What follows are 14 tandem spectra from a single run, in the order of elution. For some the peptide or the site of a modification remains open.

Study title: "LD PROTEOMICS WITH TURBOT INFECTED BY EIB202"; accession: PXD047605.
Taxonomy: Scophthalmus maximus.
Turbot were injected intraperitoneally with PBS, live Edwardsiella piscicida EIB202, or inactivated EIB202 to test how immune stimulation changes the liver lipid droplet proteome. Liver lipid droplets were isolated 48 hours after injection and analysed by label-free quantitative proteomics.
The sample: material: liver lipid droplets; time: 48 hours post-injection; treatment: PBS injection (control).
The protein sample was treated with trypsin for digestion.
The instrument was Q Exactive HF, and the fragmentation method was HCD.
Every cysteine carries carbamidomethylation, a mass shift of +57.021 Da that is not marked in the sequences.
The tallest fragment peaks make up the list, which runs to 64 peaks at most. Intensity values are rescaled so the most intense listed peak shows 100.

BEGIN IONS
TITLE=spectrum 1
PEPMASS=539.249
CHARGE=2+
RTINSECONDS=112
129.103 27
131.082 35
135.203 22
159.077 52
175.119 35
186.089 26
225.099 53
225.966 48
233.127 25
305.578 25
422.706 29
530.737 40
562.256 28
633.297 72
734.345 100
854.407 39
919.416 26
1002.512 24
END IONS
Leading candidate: SAGQTASDNAR
Conf.: high, 95%
Calculated mass: 1076.4847 Da; Bonds covered: 5 of 10; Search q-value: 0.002; Precursor neutral mass: 1076.483 Da; Stretches of unproven order: S1-A2, G3-Q4, S7-A10
Ions assigned: 131.08 a2, 159.08 b2, 175.12 y1, 186.09 int(GQ), 422.71 y8-H2O++, 530.74 prec-NH3++, 562.26 y5, 633.30 y6, 734.35 y7, 919.42 y9

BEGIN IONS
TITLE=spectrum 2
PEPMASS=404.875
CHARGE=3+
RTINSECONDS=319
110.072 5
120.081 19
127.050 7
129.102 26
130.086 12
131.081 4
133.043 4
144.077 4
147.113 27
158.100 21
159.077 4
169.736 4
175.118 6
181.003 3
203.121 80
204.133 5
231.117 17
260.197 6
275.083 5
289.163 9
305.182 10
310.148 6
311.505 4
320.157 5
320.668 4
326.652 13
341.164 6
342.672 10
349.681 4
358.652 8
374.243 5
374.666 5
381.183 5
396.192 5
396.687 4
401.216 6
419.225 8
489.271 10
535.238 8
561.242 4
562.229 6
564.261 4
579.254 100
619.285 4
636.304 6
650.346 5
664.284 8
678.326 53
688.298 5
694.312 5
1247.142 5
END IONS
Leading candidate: unknown
Precursor neutral mass: 1211.603 Da

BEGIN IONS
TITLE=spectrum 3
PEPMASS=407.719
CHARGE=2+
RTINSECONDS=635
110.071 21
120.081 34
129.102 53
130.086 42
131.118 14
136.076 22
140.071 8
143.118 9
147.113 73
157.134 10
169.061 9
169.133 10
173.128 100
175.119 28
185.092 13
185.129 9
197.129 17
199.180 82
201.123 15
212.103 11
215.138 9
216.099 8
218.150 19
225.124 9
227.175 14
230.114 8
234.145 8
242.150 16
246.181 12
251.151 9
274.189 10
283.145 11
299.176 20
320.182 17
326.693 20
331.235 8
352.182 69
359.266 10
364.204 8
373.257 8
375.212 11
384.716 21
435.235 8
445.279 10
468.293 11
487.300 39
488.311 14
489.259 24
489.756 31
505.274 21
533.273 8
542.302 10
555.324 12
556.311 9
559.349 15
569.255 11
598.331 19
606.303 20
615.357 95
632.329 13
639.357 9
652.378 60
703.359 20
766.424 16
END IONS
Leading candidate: [Gln->pyro-Glu]-QQSEVLK
Conf.: low, 40%
Precursor neutral mass: 813.423 Da
Ions assigned: 129.10 y1-H2O, 130.09 y1-NH3, 147.11 y1, 212.10 a2, 359.27 y3, 488.31 y4

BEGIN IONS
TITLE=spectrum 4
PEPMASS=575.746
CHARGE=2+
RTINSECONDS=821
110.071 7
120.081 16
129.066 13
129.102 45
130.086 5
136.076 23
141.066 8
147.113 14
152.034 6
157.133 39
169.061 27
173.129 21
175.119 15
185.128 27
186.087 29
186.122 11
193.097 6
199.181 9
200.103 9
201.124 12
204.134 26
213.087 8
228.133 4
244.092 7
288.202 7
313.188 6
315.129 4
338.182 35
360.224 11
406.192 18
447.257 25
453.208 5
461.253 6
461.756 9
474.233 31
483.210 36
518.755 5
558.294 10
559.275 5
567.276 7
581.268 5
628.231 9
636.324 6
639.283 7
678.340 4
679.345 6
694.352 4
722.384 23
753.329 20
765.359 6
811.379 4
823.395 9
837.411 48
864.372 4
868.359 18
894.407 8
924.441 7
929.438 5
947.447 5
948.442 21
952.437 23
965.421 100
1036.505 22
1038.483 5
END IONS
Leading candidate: GQPDNWDYR
Conf.: high, 90%
Calculated mass: 1149.4839 Da; Bonds covered: 7 of 8; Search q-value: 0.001; Precursor neutral mass: 1149.477 Da; Stretches of unproven order: G1-Q2
Ions assigned: 136.08 immonium Y, 169.06 b2-NH3, 175.12 y1, 186.09 b2, 338.18 y2, 453.21 y3, 483.21 y7++, 628.23 int(PDNWD), 639.28 y4, 753.33 y5, 868.36 y6, 965.42 y7
Another precursor seems to contribute: LAQDFQSGVGK (2+), giving 147.11 y1, 185.13 b2, 204.13 y2, 313.19 b3, 360.22 y4, 447.26 y5, 722.38 y7, 837.41 y8, 1036.51 y10

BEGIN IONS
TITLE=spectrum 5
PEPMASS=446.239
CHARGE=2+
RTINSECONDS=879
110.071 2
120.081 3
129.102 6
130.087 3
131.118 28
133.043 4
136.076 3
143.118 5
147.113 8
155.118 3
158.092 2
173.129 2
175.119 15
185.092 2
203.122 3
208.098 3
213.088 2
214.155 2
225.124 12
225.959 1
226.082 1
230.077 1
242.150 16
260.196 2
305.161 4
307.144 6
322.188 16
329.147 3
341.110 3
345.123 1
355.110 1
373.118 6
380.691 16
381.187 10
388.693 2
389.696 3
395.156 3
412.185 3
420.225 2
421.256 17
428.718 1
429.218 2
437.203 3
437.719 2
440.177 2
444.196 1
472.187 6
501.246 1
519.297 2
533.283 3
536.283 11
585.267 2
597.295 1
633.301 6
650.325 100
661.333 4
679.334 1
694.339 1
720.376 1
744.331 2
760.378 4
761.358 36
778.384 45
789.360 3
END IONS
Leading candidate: IQNDVFR
Conf.: very high, 98%
Calculated mass: 890.4610 Da; Bonds covered: 6 of 6; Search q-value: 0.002; Precursor neutral mass: 890.463 Da; Stretches of unproven order: none
Ions assigned: 120.08 immonium F, 158.09 y1-NH3, 175.12 y1, 214.16 a2, 225.12 b2-NH3, 230.08 int(ND), 242.15 b2, 305.16 y2-NH3, 322.19 y2, 329.15 int(NDV), 380.69 y6-H2O++, 389.70 y6++, 421.26 y3, 536.28 y4, 633.30 y5-NH3, 650.33 y5, 760.38 y6-H2O, 761.36 y6-NH3, 778.38 y6

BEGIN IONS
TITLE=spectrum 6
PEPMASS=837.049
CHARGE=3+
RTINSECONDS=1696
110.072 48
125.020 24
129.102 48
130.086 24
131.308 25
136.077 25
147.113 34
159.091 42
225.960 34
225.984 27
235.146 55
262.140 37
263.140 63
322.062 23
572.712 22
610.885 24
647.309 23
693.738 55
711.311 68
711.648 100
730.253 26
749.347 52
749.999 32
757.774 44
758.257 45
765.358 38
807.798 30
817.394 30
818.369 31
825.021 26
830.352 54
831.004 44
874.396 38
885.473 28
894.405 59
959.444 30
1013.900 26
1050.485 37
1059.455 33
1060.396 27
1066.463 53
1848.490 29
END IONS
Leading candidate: unassigned
Precursor neutral mass: 2508.125 Da

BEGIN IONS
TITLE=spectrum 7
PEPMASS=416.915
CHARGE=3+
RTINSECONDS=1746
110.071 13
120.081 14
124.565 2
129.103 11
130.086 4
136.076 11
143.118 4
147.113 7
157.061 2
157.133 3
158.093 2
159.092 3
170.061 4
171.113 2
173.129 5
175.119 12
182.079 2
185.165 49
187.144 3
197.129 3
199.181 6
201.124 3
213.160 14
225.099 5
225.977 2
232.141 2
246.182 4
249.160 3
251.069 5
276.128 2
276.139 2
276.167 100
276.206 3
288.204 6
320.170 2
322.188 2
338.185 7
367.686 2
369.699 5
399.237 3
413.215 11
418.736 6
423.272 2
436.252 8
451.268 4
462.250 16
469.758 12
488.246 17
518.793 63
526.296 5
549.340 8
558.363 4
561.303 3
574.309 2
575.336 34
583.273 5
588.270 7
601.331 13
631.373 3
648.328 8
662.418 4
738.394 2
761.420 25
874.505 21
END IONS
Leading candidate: VLQHVPSDLLK
Conf.: very low, 30%
Precursor neutral mass: 1247.723 Da
Ions assigned: 110.07 immonium H, 129.10 y1-H2O, 130.09 y1-NH3, 147.11 y1, 185.17 a2, 187.14 y3++, 213.16 b2, 518.79 y9++, 575.34 y5, 761.42 b7

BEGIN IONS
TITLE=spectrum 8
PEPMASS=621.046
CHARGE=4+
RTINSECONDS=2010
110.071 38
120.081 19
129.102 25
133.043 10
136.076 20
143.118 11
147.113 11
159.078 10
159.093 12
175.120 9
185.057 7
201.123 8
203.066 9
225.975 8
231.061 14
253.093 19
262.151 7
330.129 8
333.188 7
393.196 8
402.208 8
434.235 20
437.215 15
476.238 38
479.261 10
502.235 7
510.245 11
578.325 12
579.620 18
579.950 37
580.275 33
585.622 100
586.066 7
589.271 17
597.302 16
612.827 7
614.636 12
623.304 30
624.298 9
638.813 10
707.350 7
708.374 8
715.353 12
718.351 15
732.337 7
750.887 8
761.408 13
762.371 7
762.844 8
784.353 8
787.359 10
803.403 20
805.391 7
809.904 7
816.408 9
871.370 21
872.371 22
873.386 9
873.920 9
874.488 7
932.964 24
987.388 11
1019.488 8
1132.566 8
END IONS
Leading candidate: DDVTGEPLIQHDDDKPEALMSR
Conf.: high, 90%
Calculated mass: 2480.1489 Da; Bonds covered: 7 of 21; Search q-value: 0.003; Protein match: GTP:AMP phosphotransferase AK3 mitochondrial (SMAX5B_022246, A0A2U9C221); Protein positions: 88-109; Protein's organism: Scophthalmus maximus; Precursor neutral mass: 2480.155 Da; Stretches of unproven order: T4-E6, P7-K15, P16-L19
Ions assigned: 110.07 immonium H, 175.12 y1, 203.07 a2, 231.06 b2, 262.15 y2, 330.13 b3, 393.20 y3, 402.21 y7++, 762.84 y13-NH3++, 803.40 y7, 932.96 y16++

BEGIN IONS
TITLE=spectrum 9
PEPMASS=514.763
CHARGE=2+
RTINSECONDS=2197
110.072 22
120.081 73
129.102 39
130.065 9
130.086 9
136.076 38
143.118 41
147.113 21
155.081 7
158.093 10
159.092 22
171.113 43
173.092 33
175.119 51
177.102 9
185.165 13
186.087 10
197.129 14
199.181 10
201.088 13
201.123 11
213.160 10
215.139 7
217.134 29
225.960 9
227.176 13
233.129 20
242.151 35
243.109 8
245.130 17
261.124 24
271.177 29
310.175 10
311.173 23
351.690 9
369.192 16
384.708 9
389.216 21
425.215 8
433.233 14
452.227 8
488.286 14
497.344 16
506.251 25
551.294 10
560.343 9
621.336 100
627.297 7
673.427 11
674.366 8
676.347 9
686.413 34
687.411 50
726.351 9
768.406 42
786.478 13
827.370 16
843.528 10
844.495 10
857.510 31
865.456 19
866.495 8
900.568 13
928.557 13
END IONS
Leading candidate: YPFPVSYR
Conf.: moderate, 75%
Precursor neutral mass: 1027.511 Da
Ions assigned: 120.08 immonium F, 136.08 immonium Y, 158.09 y1-NH3, 175.12 y1, 233.13 a2, 261.12 b2, 311.17 y5++, 384.71 y6++, 425.22 y3, 433.23 y7++, 506.25 prec-NH3++, 621.34 y5, 768.41 y6, 865.46 y7

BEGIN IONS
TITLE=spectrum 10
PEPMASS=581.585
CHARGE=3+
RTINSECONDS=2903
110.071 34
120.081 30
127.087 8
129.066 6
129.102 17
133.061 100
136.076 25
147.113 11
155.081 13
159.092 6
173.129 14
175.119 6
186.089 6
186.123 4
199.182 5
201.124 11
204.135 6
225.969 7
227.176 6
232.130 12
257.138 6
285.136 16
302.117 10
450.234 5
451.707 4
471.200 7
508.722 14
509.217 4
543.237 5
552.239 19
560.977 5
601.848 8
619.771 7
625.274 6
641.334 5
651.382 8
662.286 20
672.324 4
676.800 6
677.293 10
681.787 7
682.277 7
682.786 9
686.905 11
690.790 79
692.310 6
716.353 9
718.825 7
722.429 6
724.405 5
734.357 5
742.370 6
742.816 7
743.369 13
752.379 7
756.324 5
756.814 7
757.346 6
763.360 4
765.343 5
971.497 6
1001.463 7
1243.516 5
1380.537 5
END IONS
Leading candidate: no reliable match
Precursor neutral mass: 1741.733 Da

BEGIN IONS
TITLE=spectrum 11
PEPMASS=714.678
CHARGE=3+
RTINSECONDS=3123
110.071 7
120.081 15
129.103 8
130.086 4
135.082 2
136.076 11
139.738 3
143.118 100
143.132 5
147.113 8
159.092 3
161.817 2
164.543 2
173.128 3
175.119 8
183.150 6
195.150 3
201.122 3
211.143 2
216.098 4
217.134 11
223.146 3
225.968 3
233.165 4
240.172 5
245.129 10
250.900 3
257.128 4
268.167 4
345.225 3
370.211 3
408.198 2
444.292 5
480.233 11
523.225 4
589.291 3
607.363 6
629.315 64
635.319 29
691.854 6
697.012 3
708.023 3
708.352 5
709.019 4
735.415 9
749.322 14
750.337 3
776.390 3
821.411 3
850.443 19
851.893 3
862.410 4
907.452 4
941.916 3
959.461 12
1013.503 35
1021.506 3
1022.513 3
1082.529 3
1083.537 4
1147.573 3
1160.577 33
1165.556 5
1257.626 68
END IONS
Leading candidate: TNMLLHLDGSTPICEDIGR
Conf.: high, 90%
Calculated mass: 2141.0245 Da; Bonds covered: 8 of 18; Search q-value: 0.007; Precursor neutral mass: 2141.012 Da; Stretches of unproven order: T1-N2, M3-S10, E15-D16, I17-G18
Ions assigned: 110.07 immonium H, 175.12 y1, 216.10 b2, 345.23 y3, 480.23 y8++, 589.29 y5, 709.02 prec-NH3+++, 749.32 y6, 862.41 y7, 959.46 y8, 1082.53 b10, 1083.54 b10 iso1, 1165.56 b11-H2O

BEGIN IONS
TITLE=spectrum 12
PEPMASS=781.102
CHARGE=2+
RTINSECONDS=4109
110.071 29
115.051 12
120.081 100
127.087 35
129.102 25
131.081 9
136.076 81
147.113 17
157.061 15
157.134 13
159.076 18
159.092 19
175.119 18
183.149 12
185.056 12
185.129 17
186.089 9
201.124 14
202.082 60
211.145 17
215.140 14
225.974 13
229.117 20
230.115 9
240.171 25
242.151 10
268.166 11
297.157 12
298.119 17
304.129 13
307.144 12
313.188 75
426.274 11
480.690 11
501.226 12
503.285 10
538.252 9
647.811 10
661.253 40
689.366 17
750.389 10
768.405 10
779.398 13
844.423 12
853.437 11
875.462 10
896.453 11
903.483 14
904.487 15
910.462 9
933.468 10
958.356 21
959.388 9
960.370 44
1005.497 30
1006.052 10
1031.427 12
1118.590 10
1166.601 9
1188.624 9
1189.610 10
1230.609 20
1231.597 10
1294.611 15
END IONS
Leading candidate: not identified
Precursor neutral mass: 1560.189 Da

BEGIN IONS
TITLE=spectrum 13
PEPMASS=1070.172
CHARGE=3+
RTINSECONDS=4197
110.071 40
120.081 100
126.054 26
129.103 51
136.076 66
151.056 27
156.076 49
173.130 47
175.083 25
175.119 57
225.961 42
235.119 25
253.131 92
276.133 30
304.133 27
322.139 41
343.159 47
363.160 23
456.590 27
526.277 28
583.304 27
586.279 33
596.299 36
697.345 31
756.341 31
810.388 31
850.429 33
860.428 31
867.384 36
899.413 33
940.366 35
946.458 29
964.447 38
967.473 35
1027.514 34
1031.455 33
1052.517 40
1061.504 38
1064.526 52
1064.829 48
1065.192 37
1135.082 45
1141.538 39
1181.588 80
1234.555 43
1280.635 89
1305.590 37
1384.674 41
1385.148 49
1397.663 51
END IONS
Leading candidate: no peptide assigned
Precursor neutral mass: 3207.494 Da

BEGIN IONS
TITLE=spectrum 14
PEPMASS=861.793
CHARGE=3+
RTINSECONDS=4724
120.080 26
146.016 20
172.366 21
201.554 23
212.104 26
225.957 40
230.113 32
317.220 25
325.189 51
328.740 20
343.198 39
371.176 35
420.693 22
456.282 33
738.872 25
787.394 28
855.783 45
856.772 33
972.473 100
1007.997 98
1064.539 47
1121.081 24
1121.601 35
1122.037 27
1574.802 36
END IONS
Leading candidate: QTLLLAPICPHLCEYTWGLLGK
Conf.: high, 90%
Calculated mass: 2582.3389 Da; Bonds covered: 8 of 21; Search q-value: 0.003; Precursor neutral mass: 2582.357 Da; Stretches of unproven order: Q1-T2, P7-C9, H11-L19, L20-K22
Ions assigned: 212.10 b2-H2O, 230.11 b2, 317.22 y3, 325.19 b3-H2O, 343.20 b3, 371.18 int(PIC), 456.28 b4, 738.87 y12++, 787.39 y13++, 855.78 prec-H2O+++, 972.47 y16++, 1008.00 y17++, 1064.54 y18++, 1121.08 y19++